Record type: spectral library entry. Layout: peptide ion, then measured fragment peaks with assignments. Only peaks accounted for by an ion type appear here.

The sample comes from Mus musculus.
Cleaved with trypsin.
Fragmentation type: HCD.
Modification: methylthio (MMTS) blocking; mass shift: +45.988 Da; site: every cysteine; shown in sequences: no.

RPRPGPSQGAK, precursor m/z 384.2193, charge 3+
147.113 (rel. int. 276) [y1] 200.139 (rel. int. 160) [y2-18] 205.635 (rel. int. 25) [b3^2+] 218.149 (rel. int. 31) [y2] 254.161 (rel. int. 34) [b2] 275.172 (rel. int. 29) [y3] 365.708 (rel. int. 24) [b7-18^2+] 374.714 (rel. int. 109) [b7^2+] 378.215 (rel. int. 30) [prec-18^3+] 378.545 (rel. int. 86) [prec-17^3+]
393.236 (rel. int. 103) [b3-17] 430.232 (rel. int. 21) [b8-17^2+] 438.745 (rel. int. 108) [b8^2+] 458.249 (rel. int. 26) [b9-18^2+] 458.742 (rel. int. 116) [b9-17^2+] 467.254 (rel. int. 842) [b9^2+] 488.775 (rel. int. 999) [y10-18^2+] 490.262 (rel. int. 34) [y5] 494.258 (rel. int. 29) [b10-17^2+] 497.775 (rel. int. 141) [y10^2+]
502.772 (rel. int. 380) [b10^2+] 587.315 (rel. int. 28) [y6] 741.386 (rel. int. 35) [y8]
ID confidence: confident, 99%

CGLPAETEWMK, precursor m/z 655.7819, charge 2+
104.053 (rel. int. 238) [imm. M] 129.102 (rel. int. 531) [y1-18] 130.086 (rel. int. 157) [y1-17] 147.112 (rel. int. 244) [y1] 207.025 (rel. int. 144) [b2] 464.232 (rel. int. 185) [y3] 496.231 (rel. int. 999) [y8^2+] 694.321 (rel. int. 132) [y5] 714.308 (rel. int. 102) [int. PAETEW] 823.362 (rel. int. 228) [y6]
894.402 (rel. int. 326) [y7] 991.454 (rel. int. 707) [y8]
ID confidence: confident, 99%

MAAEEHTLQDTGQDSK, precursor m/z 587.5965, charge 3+
84.045 (rel. int. 122) [imm. E-18] 84.081 (rel. int. 484) [imm. K-17] 86.097 (rel. int. 259) [imm. L/I] 101.071 (rel. int. 242) [imm. Q] 102.055 (rel. int. 123) [imm. E] 104.053 (rel. int. 999) [imm. M] 110.071 (rel. int. 684) [imm. H] 129.102 (rel. int. 803) [y1-18] 130.086 (rel. int. 245) [y1-17] 143.081 (rel. int. 92) [int. AA]
147.113 (rel. int. 311) [y1] 159.076 (rel. int. 112) [int. TG] 175.090 (rel. int. 741) [y3^2+] 203.085 (rel. int. 404) [b2] 216.134 (rel. int. 89) [y2-18] 234.144 (rel. int. 452) [y2] 249.098 (rel. int. 87) [int. EH-18] 267.109 (rel. int. 104) [int. EH] 287.135 (rel. int. 104) [int. TGQ] 349.172 (rel. int. 102) [y3]
534.252 (rel. int. 149) [y5] 606.286 (rel. int. 184) [y11-18^2+] 615.291 (rel. int. 157) [y11^2+] 617.288 (rel. int. 167) [y6-18] 635.300 (rel. int. 371) [y6] 744.332 (rel. int. 144) [y13^2+] 750.329 (rel. int. 185) [y7] 770.846 (rel. int. 155) [y14-18^2+] 779.850 (rel. int. 343) [y14^2+] 815.370 (rel. int. 333) [y15^2+]
861.358 (rel. int. 119) [y8-17] 878.384 (rel. int. 141) [y8] 991.466 (rel. int. 180) [y9] 1092.523 (rel. int. 167) [y10]
ID confidence: confident, 99%

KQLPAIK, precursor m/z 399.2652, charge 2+
70.066 (rel. int. 687) [imm. P] 84.045 (rel. int. 110) [imm. Q-17] 84.081 (rel. int. 822) [imm. K-17] 86.097 (rel. int. 999) [imm. L/I] 101.071 (rel. int. 120) [imm. Q] 129.102 (rel. int. 807) [y1-18] 130.086 (rel. int. 272) [y1-17] 147.113 (rel. int. 404) [y1] 239.151 (rel. int. 40) [b2-18] 240.134 (rel. int. 88) [b2-17]
260.197 (rel. int. 105) [y2] 282.182 (rel. int. 134) [int. LPA] 353.219 (rel. int. 95) [b3-17] 370.246 (rel. int. 42) [b3] 390.751 (rel. int. 262) [prec-17^2+] 428.287 (rel. int. 212) [y4] 521.308 (rel. int. 34) [b5-17] 538.336 (rel. int. 51) [b5] 541.370 (rel. int. 154) [y5] 651.419 (rel. int. 34) [b6]
669.435 (rel. int. 79) [y6]
ID confidence: confident, 98%

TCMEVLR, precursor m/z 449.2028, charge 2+
72.081 (rel. int. 272) [imm. V] 74.061 (rel. int. 456) [a1] 84.045 (rel. int. 135) [imm. E-18] 86.097 (rel. int. 854) [imm. L/I] 102.055 (rel. int. 80) [imm. E] 104.053 (rel. int. 270) [imm. M] 175.119 (rel. int. 362) [y1] 223.057 (rel. int. 999) [a2] 251.052 (rel. int. 418) [b2] 271.176 (rel. int. 84) [y2-17]
288.203 (rel. int. 121) [y2] 360.158 (rel. int. 80) [int. MEV] 387.271 (rel. int. 307) [y3] 498.303 (rel. int. 81) [y4-18] 516.314 (rel. int. 664) [y4] 647.354 (rel. int. 976) [y5] 796.348 (rel. int. 127) [y6]
ID confidence: confident, 99%